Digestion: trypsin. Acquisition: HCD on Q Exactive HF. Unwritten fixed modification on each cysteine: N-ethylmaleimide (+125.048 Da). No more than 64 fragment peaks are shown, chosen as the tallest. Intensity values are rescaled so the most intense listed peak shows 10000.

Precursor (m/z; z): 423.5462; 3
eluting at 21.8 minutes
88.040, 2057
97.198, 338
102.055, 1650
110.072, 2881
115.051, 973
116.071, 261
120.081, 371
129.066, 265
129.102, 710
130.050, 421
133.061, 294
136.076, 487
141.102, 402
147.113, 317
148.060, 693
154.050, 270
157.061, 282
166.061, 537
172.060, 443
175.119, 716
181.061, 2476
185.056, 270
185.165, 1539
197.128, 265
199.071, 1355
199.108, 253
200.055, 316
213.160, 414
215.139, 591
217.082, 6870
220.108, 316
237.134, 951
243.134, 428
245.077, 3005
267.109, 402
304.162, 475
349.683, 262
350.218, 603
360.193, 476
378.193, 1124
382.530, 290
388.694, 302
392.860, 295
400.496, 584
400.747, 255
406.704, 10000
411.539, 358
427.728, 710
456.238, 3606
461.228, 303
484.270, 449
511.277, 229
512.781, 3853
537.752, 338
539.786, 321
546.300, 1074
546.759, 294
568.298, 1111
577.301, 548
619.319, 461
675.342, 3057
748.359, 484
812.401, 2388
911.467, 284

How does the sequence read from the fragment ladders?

Precursor m/z = 423.5462, charge = 3+, neutral mass = 1267.617 Da.

y ladder (C-terminus first), start = water + proton (19.018):
y1 175.119: +156.101 = R
y2 304.162: +129.043 = E
y(n) 546.300: +242.138 = possibly E + L/I, or K + N (order not shown)
y(n) 675.342: +129.042 = E
y(n) 812.401: +137.059 = H
y(n) 911.467: +99.066 = V
How far from the last y ion to MH+? 357.16 = a stretch that the mass alone does not identify

What the steps support is [357.16 Da]VHE[242.138 Da]ER; they leave the rest open.

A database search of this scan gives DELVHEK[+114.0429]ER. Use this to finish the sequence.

DEL weighs 357.154, for the gap of 357.16.
K[+114.0429] weighs 242.138, for the gap of 242.138.
Calculated mass 1267.616 Da; observed 1267.617 Da.

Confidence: 0.99
Ions assigned:
m/z 88.040: a1+
m/z 102.055: imm(E)
m/z 110.072: imm(H)
m/z 175.119: y1+
m/z 185.165: int(LV-CO)
m/z 213.160: int(LV)
m/z 215.139: int(EL-CO)
m/z 217.082: a2+
m/z 237.134: int(VH)
m/z 243.134: int(EL)
m/z 245.077: b2+
m/z 267.109: int(HE)
m/z 304.162: y2+
m/z 350.218: int(LVH)
m/z 406.704: y5++
m/z 456.238: y6++
m/z 512.781: y7++
m/z 546.300: y3+
m/z 568.298: y8-H2O++
m/z 577.301: y8++
m/z 675.342: y4+
m/z 812.401: y5+
m/z 911.467: y6+